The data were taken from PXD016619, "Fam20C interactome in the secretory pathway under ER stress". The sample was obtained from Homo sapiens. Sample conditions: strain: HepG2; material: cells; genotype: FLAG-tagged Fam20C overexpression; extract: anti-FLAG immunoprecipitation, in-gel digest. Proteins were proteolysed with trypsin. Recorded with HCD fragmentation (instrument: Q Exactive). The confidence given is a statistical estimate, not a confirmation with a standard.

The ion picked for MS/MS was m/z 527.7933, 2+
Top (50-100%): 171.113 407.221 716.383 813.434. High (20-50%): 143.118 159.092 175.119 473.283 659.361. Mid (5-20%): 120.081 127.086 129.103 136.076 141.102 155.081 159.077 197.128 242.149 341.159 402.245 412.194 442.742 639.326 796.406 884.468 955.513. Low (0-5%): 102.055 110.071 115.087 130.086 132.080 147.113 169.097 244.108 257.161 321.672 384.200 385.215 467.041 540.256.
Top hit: VAAPGWAQVR
Confidence: 99%
Monoisotopic mass: 1053.5720 Da
Error: +0.1 ppm
Peptide ends: one end was not made by the enzyme
Order not shown by the fragments: Q8-V9
Peaks accounted for: b2 = 171.113 | y6 = 716.383 | y7 = 813.434 | y7²⁺ = 407.221 | a2 = 143.118 | y4 = 473.283 | y5 = 659.361 | y1 = 175.119 | W immonium = 159.092 | y8 = 884.468 | PG internal = 155.081 | y9 = 955.513 | PGW internal = 341.159 | b3 = 242.149 | AP-CO internal = 141.102 | y3 = 402.245 | APGW internal = 412.194 | PG-CO internal = 127.086 | y8²⁺ = 442.742 | y7-NH3 = 796.406 | PGWAQV internal = 639.326 | AP internal = 169.097 | y5-NH3²⁺ = 321.672 | GW internal = 244.108 | y2-NH3 = 257.161 | PGWAQ internal = 540.256 | y3-NH3 = 385.215